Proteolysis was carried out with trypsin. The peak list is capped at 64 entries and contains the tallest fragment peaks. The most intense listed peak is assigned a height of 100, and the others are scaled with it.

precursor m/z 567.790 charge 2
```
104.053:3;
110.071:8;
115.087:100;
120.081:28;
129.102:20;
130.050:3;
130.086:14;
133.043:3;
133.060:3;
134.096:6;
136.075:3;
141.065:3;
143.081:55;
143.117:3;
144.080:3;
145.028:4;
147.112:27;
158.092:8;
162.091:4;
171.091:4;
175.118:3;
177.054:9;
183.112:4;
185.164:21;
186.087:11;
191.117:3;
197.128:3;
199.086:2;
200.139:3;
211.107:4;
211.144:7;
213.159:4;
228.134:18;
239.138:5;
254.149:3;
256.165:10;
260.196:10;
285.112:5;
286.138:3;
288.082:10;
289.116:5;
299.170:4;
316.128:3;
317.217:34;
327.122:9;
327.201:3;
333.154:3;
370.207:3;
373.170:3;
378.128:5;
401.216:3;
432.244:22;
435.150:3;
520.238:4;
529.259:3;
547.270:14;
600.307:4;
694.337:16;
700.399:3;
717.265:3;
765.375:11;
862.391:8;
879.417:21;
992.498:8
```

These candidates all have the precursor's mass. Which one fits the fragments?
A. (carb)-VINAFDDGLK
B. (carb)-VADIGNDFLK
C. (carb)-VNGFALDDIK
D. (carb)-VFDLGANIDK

Answer A: (carb)-VINAFDDGLK. b and y ions that find a matching peak: 12 for A, 4 for B, 4 for C and 3 for D.

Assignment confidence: 85%
Peak labels: 115.087 a1; 143.081 b1; 317.217 y3; 120.081 immonium F; 147.112 y1; 432.244 y4; 879.417 y8; 129.102 y1-H2O; 228.134 internal-IN; 694.337 y6; 547.270 y5; 130.086 y1-NH3; 186.087 internal-NA; 765.375 y7; 288.082 internal-DDG; 260.196 y2; 256.165 b2; 992.498 y9; 158.092 internal-NA-CO; 862.391 y8-NH3; 378.128 internal-FDD; 299.170 internal-INA; 200.139 internal-IN-CO; 333.154 internal-NAF; 529.259 y5-H2O; 286.138 internal-DGL; 435.150 internal-FDDG; 370.207 b3